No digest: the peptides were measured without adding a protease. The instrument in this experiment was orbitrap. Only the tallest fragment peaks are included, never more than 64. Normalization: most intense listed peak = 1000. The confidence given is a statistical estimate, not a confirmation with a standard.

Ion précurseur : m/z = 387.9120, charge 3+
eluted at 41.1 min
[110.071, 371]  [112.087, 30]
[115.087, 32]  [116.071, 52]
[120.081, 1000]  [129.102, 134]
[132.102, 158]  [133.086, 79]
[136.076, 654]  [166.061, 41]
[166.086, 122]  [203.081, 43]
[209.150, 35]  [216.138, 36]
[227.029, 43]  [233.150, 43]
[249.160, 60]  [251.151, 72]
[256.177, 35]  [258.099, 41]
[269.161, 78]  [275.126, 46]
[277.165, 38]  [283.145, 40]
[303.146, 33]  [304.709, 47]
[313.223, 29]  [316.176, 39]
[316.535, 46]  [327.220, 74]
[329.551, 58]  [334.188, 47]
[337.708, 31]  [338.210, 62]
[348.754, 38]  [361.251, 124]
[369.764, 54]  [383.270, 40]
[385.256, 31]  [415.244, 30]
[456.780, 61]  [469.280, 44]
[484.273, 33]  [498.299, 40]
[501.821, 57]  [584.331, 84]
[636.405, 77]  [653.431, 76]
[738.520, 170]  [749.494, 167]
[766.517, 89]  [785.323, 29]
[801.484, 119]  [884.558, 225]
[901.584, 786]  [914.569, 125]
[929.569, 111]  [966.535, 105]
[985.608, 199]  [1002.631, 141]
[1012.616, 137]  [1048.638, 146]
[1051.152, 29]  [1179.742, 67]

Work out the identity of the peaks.
y1 (132.10), y2 (233.15), b5 (653.43), b5 2+ (327.22), b6 (766.52), b5-NH3 (636.41), b6-NH3 (749.49), b7-NH3 2+ (456.78), b8-H2O (1012.62), a6 (738.52), imm(R-NH3) (112.09), imm(Y) (136.08)

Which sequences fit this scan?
{"RRLRAIYTI": "near certain"}

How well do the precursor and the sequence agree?
Compared with the calculated m/z (387.9120), the error amounts to 0.0 ppm.

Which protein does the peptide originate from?
Unconventional myosin-Ig (MYO1G, B0I1T2), residues 731 to 739.

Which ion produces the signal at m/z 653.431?
The identity of the m/z 653.431 peak is b5: the first 5 residues (RRLRA), charge 1+.